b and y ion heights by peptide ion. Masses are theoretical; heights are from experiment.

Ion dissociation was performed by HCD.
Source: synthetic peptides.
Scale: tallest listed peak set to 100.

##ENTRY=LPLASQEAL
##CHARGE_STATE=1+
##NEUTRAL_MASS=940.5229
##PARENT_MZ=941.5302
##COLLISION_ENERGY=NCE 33
"peak_mz","height [%]","Ion"
"132.102","6","y1"
"203.139","6","y2"
"211.144","100","b2"
"324.228","49","b3"
"332.182","5","y3"
"395.265","64","b4"
"460.240","3","y4"
"482.297","22","b5"
"547.272","2","y5"
"610.356","22","b6"
"739.398","35","b7"
"810.436","18","b8"
"828.446","20","y8"

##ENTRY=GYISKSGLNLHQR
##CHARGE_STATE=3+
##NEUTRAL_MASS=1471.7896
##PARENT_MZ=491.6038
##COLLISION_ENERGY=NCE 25
"peak_mz","height [%]","Ion"
"175.119","2","y1"
"220.622","4","y3(2+)"
"221.092","19","b2"
"277.164","3","y4(2+)"
"303.178","7","y2"
"334.176","6","b3"
"419.238","2","y7(2+)"
"421.208","3","b4"
"440.236","16","y3"
"462.754","14","y8(2+)"
"526.802","18","y9(2+)"
"553.320","6","y4"
"570.318","100","y10(2+)"
"585.817","2","b11(2+)"
"626.860","87","y11(2+)"
"667.363","5","y5"
"693.357","1","b7"
"806.441","2","b8"
"837.469","4","y7"
"920.484","5","b9"
"924.501","8","y8"

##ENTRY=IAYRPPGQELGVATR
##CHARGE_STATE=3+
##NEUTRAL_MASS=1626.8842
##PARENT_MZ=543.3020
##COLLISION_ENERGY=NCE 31
"peak_mz","height [%]","Ion"
"175.119","4","y1"
"185.128","15","b2"
"276.167","1","y2"
"347.204","7","y3"
"442.243","2","b8(2+)"
"446.272","4","y4"
"503.294","34","y5"
"504.293","10","b4"
"506.764","5","b9(2+)"
"562.807","8","y11(2+)"
"563.306","8","b10(2+)"
"591.817","1","b11(2+)"
"616.378","13","y6"
"640.857","10","y12(2+)"
"641.351","5","b12(2+)"
"722.389","100","y13(2+)"
"745.420","7","y7"
"755.420","3","b7"
"757.907","100","y14(2+)"
"883.478","6","b8"
"930.500","2","y9"
"1012.521","13","b9"
"1124.606","6","y11"
"1125.605","5","b10"
"1182.627","2","b11"

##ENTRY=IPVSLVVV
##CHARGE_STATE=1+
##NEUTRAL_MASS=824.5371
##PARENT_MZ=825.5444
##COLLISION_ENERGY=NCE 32
"peak_mz","height [%]","Ion"
"211.144","29","b2"
"217.155","7","y2"
"310.213","18","b3"
"397.245","100","b4"
"510.329","60","b5"
"609.397","75","b6"
"708.465","22","b7"
"712.460","9","y7"

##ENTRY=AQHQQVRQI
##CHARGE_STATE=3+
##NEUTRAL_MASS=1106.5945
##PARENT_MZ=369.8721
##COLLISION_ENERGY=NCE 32
"peak_mz","height [%]","Ion"
"132.102","13","y1"
"200.103","13","b2"
"233.114","9","b4(2+)"
"260.160","6","y2"
"297.143","2","b5(2+)"
"337.162","28","b3"
"416.262","100","y3"
"424.728","17","b7(2+)"
"454.757","33","y7(2+)"
"465.220","20","b4"
"488.757","5","b8(2+)"
"515.330","80","y4"
"593.279","10","b5"
"643.389","59","y5"
"771.447","79","y6"
"848.449","2","b7"
"908.506","3","y7"

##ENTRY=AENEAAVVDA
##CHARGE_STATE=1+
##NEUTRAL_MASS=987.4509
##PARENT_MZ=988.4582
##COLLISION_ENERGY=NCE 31
"peak_mz","height [%]","Ion"
"201.087","25","b2"
"304.150","8","y3"
"315.130","100","b3"
"444.173","44","b4"
"515.210","48","b5"
"586.247","80","b6"
"685.315","41","b7"

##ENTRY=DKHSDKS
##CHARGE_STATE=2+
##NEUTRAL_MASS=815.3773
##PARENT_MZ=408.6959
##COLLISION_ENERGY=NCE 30
"peak_mz","height [%]","Ion"
"106.050","23","y1"
"234.145","28","y2"
"244.129","37","b2"
"287.135","41","y5(2+)"
"292.127","5","b5(2+)"
"349.172","17","y3"
"351.182","38","y6(2+)"
"356.175","93","b6(2+)"
"381.188","10","b3"
"436.204","47","y4"
"468.220","49","b4"
"573.263","100","y5"
"583.247","42","b5"
"711.342","13","b6"